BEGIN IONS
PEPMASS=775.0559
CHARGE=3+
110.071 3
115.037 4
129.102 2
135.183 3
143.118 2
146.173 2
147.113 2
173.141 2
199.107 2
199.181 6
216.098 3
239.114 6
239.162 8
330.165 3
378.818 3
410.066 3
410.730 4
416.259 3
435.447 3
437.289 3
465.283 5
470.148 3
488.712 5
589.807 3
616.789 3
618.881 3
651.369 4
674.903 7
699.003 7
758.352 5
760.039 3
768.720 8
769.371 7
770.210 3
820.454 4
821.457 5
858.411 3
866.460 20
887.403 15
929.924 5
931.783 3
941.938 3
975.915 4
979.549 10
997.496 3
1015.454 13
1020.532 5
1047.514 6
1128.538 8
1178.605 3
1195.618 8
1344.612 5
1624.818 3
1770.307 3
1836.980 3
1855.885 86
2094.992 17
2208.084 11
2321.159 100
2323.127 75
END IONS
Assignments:
ion	m/z
y6	758.352
y7	887.403
y8	1015.454
y9	1128.538
y11	1344.612
b5	651.369
b7	866.460
b8	979.549
b10	1195.618
Top hit: IR(+10)ELESQISELQEDLESER(+10) (90%)
Formula: C83[13C]12H159N19[15N]8O39
Calculated monoisotopic mass: 2322.1454 Da
Error: +0.2 ppm

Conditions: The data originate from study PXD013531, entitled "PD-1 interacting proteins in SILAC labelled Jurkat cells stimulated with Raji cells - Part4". Sample: Homo sapiens. Sample details: strain: Jurkat T cells with heavy-labelled Raji B cells; material: PD-1-OST affinity-purified complexes from cell lysate; extract: Strep-Tactin affinity purification. Peptides were generated by digestion with trypsin. Spectra from Orbitrap Fusion Lumos. Where isotope peaks gave a fragment's charge, it was converted to its singly charged m/z.